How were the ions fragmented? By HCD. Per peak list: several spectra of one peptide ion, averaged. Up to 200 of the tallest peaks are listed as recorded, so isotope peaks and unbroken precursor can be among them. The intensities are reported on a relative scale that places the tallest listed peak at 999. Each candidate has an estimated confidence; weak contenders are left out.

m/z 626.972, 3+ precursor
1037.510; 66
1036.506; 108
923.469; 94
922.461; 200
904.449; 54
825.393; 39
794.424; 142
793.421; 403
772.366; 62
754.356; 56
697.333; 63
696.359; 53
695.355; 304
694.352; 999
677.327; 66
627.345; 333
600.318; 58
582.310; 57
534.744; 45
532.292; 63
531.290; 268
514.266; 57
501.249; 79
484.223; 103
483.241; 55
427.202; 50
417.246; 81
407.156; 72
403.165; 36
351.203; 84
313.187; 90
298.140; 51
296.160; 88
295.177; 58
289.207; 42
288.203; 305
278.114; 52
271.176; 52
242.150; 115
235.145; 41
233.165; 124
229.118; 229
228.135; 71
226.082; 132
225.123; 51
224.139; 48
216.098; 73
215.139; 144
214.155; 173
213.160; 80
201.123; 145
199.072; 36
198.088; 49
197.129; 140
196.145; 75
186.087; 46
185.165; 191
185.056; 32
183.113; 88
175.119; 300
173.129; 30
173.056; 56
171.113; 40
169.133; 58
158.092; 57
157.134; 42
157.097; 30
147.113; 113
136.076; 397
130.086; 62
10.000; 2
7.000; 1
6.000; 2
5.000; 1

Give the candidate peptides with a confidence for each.
QIAMGVDGANEVYNEIR (confidence 99%)

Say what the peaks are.
Y immonium = 136.076 | internal GV = 157.097 | y1-17 = 158.092 | internal DG = 173.056 | y1 = 175.119 | internal AN = 186.087 | internal EV-28 = 201.123 | a2 = 214.155 | b2-18 = 224.139 | b2-17 = 225.123 | internal EV = 229.118 | b2 = 242.150 | y2-17 = 271.176 | internal YN = 278.114 | y2 = 288.203 | y2+i = 289.207 | b3-18 = 295.177 | b3-17 = 296.160 | b3 = 313.187 | internal MGVD = 403.165 | internal YNE = 407.156 | y3 = 417.246 | b4-17 = 427.202 | b5-18 = 483.241 | b5-17 = 484.223 | b5 = 501.249 | y4-17 = 514.266 | y4 = 531.290 | y4+i = 532.292 | b6-18 = 582.310 | b6 = 600.318 | y5-17 = 677.327 | y5 = 694.352 | y5+i = 695.355 | y5+2i = 696.359 | b7-18 = 697.333 | b8-18 = 754.356 | b8 = 772.366 | y6 = 793.421 | y6+i = 794.424 | b9-18 = 825.393 | y7-18 = 904.449 | y7 = 922.461 | y7+i = 923.469 | y8 = 1036.506 | y8+i = 1037.510

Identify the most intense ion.
Ion y5 is the peak at m/z 694.352: the last 5 residues (YNEIR), charge 1+.

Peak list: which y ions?
y1, y2, y3, y4, y5, y6, y7 and y8.

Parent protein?
Outer membrane lipoprotein DolP (dolP, P64596), residues 96 to 112.